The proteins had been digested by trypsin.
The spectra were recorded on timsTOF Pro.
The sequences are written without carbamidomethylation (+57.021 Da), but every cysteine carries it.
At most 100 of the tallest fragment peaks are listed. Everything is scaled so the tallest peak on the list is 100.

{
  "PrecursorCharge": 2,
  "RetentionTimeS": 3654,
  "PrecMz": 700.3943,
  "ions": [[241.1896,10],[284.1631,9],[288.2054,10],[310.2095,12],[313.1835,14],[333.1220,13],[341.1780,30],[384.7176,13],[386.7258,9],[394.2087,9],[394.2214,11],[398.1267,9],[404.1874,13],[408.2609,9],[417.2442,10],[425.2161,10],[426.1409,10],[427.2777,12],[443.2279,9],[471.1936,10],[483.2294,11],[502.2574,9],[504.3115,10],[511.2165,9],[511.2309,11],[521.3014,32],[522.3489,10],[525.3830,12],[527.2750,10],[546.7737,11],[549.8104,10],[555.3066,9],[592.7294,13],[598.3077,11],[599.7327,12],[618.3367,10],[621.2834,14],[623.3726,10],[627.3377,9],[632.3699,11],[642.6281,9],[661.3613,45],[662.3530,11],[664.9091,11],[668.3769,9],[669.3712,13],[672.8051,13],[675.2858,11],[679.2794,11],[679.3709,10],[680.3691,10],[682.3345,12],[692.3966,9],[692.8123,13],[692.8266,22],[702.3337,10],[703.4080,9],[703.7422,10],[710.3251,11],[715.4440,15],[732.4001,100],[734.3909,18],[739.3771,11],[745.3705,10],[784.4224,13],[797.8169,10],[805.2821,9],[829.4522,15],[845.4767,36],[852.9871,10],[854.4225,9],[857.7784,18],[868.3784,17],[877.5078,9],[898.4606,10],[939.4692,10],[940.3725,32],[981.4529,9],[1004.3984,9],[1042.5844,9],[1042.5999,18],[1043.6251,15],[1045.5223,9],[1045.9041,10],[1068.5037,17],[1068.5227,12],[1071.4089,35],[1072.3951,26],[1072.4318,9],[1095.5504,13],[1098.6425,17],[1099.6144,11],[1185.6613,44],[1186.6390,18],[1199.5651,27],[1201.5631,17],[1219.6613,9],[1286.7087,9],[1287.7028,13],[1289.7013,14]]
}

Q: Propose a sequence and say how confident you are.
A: ITSGPVIAMEILR
Assignment confidence: 99%

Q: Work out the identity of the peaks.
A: 732.40 -> y6 | 661.36 -> y5 | 1185.66 -> y11 | 845.48 -> y7 | 521.30 -> y9(2+) | 341.18 -> b4-18 | 1098.64 -> y10 | 1287.70 -> y12 isotope | 310.21 -> internal-PVI | 549.81 -> y10(2+) | 288.21 -> y2 | 284.16 -> b3-18 | 555.31 -> b6 | 1286.71 -> y12 | 668.38 -> b7

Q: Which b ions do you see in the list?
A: b6 and b7.

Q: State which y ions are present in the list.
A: y2, y5, y6, y7, y9, y10, y11 and y12.